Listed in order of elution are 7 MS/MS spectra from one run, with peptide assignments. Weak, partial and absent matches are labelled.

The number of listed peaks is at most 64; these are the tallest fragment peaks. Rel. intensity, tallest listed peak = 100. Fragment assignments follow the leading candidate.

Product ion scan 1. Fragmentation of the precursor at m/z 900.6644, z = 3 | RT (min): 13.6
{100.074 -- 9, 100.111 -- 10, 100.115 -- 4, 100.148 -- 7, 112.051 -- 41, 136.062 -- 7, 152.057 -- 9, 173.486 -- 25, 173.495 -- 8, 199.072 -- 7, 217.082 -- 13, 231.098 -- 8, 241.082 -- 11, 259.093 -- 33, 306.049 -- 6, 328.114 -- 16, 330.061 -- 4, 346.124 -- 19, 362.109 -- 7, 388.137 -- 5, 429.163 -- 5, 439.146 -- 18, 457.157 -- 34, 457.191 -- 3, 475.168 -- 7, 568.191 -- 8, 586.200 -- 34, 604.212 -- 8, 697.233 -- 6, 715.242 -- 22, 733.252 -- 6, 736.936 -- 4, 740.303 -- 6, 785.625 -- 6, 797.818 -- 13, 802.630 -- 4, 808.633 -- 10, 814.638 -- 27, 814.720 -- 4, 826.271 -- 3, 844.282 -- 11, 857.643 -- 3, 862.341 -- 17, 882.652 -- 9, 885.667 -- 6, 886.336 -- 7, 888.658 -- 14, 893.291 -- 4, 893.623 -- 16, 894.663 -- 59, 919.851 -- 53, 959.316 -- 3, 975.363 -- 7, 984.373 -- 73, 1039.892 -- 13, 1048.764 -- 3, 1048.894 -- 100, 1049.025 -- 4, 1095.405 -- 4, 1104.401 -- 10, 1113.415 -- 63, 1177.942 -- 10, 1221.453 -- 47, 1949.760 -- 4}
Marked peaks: none made
Top hit: unknown

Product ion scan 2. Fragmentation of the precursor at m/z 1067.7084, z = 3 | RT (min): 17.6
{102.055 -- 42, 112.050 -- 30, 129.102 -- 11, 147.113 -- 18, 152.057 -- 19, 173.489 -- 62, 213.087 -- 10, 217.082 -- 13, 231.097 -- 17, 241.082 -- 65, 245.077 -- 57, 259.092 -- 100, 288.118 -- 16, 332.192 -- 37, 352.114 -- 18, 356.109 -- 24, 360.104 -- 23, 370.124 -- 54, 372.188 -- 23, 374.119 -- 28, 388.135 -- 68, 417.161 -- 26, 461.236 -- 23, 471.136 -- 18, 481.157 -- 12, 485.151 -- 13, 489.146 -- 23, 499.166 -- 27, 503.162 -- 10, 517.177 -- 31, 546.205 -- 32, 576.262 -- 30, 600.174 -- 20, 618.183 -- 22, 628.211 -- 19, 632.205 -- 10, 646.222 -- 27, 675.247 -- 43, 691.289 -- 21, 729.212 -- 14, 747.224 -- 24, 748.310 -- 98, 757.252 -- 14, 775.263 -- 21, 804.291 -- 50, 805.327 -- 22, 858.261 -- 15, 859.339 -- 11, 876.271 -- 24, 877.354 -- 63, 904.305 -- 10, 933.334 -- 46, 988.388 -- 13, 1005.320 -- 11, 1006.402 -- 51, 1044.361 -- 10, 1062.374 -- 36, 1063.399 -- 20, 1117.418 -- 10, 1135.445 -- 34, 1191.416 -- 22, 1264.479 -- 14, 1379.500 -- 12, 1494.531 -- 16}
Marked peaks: y1 = 147.113, y3 = 332.192, y4 = 461.236, y5 = 576.262, y6 = 691.289, y7 = 748.310, y8 = 877.354, y9 = 1006.402, y10 = 1135.445, y11 = 1264.479, y12 = 1379.500, y13 = 1494.531, b2 = 288.118, b3 = 417.161, b4 = 546.205, b5 = 675.247, b6 = 804.291, b7 = 933.334, b8 = 1062.374, b9 = 1191.416, y1-H2O = 129.102, y8-H2O = 859.339, y9-H2O = 988.388, y10-H2O = 1117.418, b8-H2O = 1044.361, ED-CO internal = 217.082, EE-CO internal = 231.097, EE-H2O internal = 241.082, ED internal = 245.077, EE internal = 259.092, EED-H2O internal = 356.109, EDD internal = 360.104, EEE-H2O internal = 370.124, EED internal = 374.119, EEE internal = 388.135, EEDD internal = 489.146, EEED internal = 503.162, EEEE internal = 517.177, immonium E = 102.055
Top hit: (cam)-TEEEEEEEEEEEEDDEEEEGDDEGQK
ID confidence: weak
Other possibilities: TEE(cam)EEEEEEEEEEDDEEEEGDDEGQK (very weak)

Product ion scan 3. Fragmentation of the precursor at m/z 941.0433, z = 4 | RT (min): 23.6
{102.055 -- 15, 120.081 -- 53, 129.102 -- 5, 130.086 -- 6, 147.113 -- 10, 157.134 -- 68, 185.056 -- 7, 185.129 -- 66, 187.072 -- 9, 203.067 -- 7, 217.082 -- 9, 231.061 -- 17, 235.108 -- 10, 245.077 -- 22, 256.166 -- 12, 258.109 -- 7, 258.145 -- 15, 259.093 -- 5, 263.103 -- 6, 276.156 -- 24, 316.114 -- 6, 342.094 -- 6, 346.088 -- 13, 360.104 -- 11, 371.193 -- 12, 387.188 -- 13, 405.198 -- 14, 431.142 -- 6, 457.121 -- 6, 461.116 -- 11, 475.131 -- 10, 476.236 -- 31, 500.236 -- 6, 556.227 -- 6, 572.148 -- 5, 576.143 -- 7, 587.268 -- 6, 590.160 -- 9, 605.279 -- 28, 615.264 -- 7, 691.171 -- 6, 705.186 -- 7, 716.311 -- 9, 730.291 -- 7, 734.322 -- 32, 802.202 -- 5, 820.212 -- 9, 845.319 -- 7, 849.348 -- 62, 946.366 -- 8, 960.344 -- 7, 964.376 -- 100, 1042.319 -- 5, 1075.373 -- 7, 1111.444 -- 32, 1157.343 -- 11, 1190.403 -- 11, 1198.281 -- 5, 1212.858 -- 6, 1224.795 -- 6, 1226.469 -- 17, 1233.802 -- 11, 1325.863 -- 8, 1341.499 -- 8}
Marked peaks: y1 = 147.113, y2 = 276.156, y3 = 405.198, y4 = 476.236, y5 = 605.279, y6 = 734.322, y7 = 849.348, y8 = 964.376, y9 = 1111.444, y9(2+) = 556.227, y10 = 1226.469, y11 = 1341.499, y17(2+) = 1042.319, y19(2+) = 1157.343, b2 = 185.129, b3 = 256.166, b4 = 371.193, b5 = 500.236, b6 = 615.264, b7 = 730.291, b8 = 845.319, b9 = 960.344, b10 = 1075.373, b11 = 1190.403, y1-H2O = 129.102, y1-NH3 = 130.086, y2-H2O = 258.145, y3-H2O = 387.188, y5-H2O = 587.268, y6-H2O = 716.311, y8-H2O = 946.366, y20-H2O(2+) = 1212.858, a2 = 157.134, AD internal = 187.072, DD-CO internal = 203.067, DE-CO internal = 217.082, DD internal = 231.061, DF-CO internal = 235.108, DE internal = 245.077, AAD internal = 258.109, EE internal = 259.093, DF internal = 263.103, ADE internal = 316.114, DED-H2O internal = 342.094, DDD internal = 346.088, DED internal = 360.104, ADED internal = 431.142, DDDD internal = 461.116, DEDD internal = 475.131, immonium E = 102.055, immonium F = 120.081
Top hit: LAADEDDDDDDEEDDDEDDDDDDFDDEEAEEK, carrying a calcium ion in place of two protons (+37.947 Da) at an undetermined site
ID confidence: strong
Protein match: Nucleophosmin (NPM1, P06748); Position in protein: 158-189

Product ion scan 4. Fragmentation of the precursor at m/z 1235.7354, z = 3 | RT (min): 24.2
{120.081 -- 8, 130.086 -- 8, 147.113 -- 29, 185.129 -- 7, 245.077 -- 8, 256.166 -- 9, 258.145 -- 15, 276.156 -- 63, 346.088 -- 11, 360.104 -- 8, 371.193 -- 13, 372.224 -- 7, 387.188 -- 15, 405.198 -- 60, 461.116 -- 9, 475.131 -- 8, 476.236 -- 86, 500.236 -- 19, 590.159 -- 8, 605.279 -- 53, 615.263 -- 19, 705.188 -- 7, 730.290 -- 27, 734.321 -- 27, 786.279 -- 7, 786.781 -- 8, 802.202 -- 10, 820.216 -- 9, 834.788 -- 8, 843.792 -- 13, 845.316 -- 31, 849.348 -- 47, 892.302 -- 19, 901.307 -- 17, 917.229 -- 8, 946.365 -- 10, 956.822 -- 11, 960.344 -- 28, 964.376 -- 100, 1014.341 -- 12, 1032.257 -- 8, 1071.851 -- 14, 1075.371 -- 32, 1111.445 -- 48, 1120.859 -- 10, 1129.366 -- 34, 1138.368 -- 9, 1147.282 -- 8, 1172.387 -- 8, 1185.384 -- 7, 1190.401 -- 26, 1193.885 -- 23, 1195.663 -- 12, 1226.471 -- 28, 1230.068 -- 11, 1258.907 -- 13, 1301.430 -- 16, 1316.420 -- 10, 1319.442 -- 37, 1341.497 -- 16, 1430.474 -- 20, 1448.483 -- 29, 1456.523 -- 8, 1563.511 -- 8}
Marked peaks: y1 = 147.113, y2 = 276.156, y3 = 405.198, y4 = 476.236, y5 = 605.279, y6 = 734.321, y7 = 849.348, y8 = 964.376, y9 = 1111.445, y10 = 1226.471, y11 = 1341.497, y12 = 1456.523, y13(2+) = 786.279, y14(2+) = 834.788, y15(2+) = 892.302, y16(2+) = 956.822, y17(2+) = 1014.341, y18(2+) = 1071.851, y19(2+) = 1129.366, y20(2+) = 1193.885, b2 = 185.129, b3 = 256.166, b4 = 371.193, b5 = 500.236, b6 = 615.263, b7 = 730.290, b8 = 845.316, b9 = 960.344, b10 = 1075.371, b11 = 1190.401, b12 = 1319.442, b13 = 1448.483, b14 = 1563.511, y1-NH3 = 130.086, y2-H2O = 258.145, y3-H2O = 387.188, y8-H2O = 946.365, y19-NH3(2+) = 1120.859, b11-H2O = 1172.387, b12-H2O = 1301.430, b13-H2O = 1430.474, parent-NH3(3+) = 1230.068, DE internal = 245.077, DDD internal = 346.088, DED internal = 360.104, DDDD internal = 461.116, DEDD internal = 475.131, immonium F = 120.081, y13(2+) isotope = 786.781
Top hit: LAADEDDDDDDEEDDDEDD(-h2o)DDDDFDDEEAEEK
ID confidence: very weak
Other possibilities: LAADEDDDDDDEEDDDED(-h2o)DDDDDFDDEEAEEK (very weak); LAADEDDDDDDEEDDDEDDD(-h2o)DDDFDDEEAEEK (very weak); LAADEDDDDDDEEDDD(-h2o)EDDDDDDFDDEEAEEK (very weak)

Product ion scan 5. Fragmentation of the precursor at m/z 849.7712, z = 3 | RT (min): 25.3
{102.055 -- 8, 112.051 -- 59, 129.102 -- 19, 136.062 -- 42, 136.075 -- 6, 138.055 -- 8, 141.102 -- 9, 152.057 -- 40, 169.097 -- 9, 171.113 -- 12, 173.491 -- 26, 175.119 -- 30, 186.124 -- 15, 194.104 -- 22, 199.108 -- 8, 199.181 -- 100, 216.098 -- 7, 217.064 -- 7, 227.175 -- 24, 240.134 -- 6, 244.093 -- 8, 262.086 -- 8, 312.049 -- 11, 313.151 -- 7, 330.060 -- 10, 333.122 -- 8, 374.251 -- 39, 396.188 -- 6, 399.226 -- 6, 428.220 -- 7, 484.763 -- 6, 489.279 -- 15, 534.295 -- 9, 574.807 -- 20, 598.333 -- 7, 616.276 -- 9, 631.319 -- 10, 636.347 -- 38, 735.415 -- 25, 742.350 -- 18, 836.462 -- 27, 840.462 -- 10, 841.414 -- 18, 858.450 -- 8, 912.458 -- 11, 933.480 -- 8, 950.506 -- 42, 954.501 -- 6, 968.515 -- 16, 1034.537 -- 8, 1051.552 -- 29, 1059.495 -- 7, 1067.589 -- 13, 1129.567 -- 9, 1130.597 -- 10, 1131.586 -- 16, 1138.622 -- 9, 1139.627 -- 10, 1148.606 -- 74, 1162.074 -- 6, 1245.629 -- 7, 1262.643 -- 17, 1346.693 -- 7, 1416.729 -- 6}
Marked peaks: y1 = 175.119, y3 = 374.251, y4 = 489.279, y5 = 636.347, y6 = 735.415, y7 = 836.462, y8 = 950.506, y9 = 1051.552, y10 = 1148.606, y10(2+) = 574.807, y11 = 1262.643, b2 = 227.175, b4 = 399.226, b8 = 840.462, b9 = 968.515, b9(2+) = 484.763, b10 = 1067.589, b10(2+) = 534.295, b11 = 1138.622, y8-NH3 = 933.480, y10-H2O = 1130.597, y10-NH3 = 1131.586, y11-NH3 = 1245.629, y13-CH4SO = 1416.729, a2 = 199.181, IG internal = 171.113, PT internal = 199.108, TN internal = 216.098, GDA internal = 244.093, M(ox)N internal = 262.086, NPT internal = 313.151, AM(ox)N internal = 333.122, b11 isotope = 1139.627
Top hit: LIGDAAK(cam)NQVAM(ox)NPTNTVFDAKR
ID confidence: moderate
Other possibilities: (cam)-LIGDAAKNQVAM(ox)NPTNTVFDAKR (very weak)

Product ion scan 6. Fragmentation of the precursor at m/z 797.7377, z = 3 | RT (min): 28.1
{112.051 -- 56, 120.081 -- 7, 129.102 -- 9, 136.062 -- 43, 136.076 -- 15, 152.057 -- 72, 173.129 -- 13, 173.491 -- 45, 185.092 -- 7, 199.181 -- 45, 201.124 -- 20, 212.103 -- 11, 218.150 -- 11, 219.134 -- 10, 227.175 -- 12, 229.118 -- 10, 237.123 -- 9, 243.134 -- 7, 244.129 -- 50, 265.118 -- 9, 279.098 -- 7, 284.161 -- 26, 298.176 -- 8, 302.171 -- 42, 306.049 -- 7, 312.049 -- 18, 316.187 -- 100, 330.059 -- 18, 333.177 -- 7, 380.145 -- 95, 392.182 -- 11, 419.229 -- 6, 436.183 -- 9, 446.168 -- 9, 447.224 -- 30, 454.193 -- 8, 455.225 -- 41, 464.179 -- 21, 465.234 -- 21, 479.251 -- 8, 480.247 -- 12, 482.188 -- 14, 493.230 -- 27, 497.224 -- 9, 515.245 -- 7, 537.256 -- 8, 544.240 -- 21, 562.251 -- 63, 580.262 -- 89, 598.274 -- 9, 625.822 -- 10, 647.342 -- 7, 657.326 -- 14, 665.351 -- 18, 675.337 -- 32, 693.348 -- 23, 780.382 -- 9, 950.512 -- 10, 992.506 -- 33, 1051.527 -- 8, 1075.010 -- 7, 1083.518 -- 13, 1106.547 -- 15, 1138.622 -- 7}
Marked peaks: y2 = 218.150, y3 = 333.177, y4 = 480.247, y9 = 992.506, y10 = 1106.547, b2 = 227.175, b11 = 1138.622, y1-H2O = 129.102, y2-NH3 = 201.124, b9-H2O = 950.512, a2 = 199.181, immonium F = 120.081
Top hit: LIGDAAK(cam)NQVAM(ox)NPTNTVFDAK
ID confidence: very weak
Other possibilities: (cam)-LIGDAAKNQVAM(ox)NPTNTVFDAK (very weak)

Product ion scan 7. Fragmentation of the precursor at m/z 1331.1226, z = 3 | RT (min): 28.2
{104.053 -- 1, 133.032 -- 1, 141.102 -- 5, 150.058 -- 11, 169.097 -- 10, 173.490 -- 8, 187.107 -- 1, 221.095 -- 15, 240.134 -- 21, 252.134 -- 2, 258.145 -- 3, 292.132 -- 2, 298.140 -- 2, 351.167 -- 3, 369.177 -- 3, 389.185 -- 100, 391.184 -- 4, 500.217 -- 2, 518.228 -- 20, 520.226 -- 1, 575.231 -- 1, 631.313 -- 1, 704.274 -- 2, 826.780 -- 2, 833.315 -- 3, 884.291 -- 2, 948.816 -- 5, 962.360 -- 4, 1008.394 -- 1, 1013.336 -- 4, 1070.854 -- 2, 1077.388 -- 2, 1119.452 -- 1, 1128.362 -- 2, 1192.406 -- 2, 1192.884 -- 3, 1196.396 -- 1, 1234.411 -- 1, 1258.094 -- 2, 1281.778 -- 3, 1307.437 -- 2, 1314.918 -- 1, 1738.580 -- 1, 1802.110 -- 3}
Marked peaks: y1 = 150.058, y2 = 221.095, y3 = 292.132, y4 = 389.185, y5 = 518.228, y6 = 631.313, y10 = 1119.452, b2 = 258.145, b5 = 575.231, b6 = 704.274, b7 = 833.315, b8 = 962.360, b9 = 1077.388, b10 = 1192.406, b11 = 1307.437, b14(2+) = 826.780, b15(2+) = 884.291, b16(2+) = 948.816, b17(2+) = 1013.336, b18(2+) = 1070.854, b19(2+) = 1128.362, b20(2+) = 1192.884, b22(2+) = 1314.918, y5-H2O = 500.217, b2-H2O = 240.134, PA-CO internal = 141.102, PA internal = 169.097, EPA internal = 298.140, EPAA internal = 369.177, immonium M = 104.053
Top hit: KEDSDEEEDDDSEEDEEDDEDEDEDEDEIEPAAM
ID confidence: very strong
Formula: C152H219N35O89S; Calculated mass: 3990.3407 Da; Backbone bonds with an ion: 23 of 33; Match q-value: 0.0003; Protein match: Nucleolin (NCL, P19338); Position in protein: 142-175

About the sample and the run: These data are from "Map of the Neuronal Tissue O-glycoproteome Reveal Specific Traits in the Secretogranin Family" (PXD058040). This one is from Homo sapiens. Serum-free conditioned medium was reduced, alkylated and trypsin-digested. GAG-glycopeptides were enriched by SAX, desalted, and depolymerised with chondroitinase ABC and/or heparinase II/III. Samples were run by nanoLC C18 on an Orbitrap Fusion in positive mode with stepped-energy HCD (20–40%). Sample details: strain: SH-SY5Y; material: conditioned culture medium (secretome); genotype: wild type; medium: serum-free RPMI. Protease for the digest: trypsin. Spectra from Orbitrap Fusion, fragmentation method HCD.